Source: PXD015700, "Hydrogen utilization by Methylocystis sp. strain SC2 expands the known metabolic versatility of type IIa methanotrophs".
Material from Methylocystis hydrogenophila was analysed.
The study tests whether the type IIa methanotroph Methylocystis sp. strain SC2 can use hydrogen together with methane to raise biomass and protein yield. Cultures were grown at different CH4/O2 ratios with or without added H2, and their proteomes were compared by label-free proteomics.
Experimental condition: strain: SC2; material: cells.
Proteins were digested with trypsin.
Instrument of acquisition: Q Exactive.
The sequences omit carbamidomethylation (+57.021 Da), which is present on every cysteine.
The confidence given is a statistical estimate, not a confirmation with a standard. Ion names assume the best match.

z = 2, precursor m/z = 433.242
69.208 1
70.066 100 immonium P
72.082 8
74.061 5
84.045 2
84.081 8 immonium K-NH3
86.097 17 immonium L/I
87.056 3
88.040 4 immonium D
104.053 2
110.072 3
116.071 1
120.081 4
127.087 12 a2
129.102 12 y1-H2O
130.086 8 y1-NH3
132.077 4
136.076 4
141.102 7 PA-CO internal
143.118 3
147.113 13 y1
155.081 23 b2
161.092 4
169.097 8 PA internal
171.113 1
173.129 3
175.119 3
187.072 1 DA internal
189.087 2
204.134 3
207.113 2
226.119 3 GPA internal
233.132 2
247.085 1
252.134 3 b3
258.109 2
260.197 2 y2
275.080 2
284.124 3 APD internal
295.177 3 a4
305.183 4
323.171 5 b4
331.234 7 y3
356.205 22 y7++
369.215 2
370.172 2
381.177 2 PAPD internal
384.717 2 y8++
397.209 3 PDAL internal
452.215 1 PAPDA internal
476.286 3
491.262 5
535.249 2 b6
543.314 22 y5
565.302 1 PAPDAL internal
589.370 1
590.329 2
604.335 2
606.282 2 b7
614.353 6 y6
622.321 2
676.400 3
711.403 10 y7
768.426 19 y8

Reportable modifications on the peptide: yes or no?
No, none to report.

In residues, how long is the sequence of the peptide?
It has 9 residues.

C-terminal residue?
Lysine, i.e. K.

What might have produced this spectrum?
PGPAPDALK [99%]

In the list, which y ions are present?
y1, y2, y3, y5, y6, y7 and y8.

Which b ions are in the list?
b2, b3, b4, b6 and b7.

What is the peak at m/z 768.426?
The signal at m/z 768.426 corresponds to y8, namely the last 8 residues (GPAPDALK), charge 1+.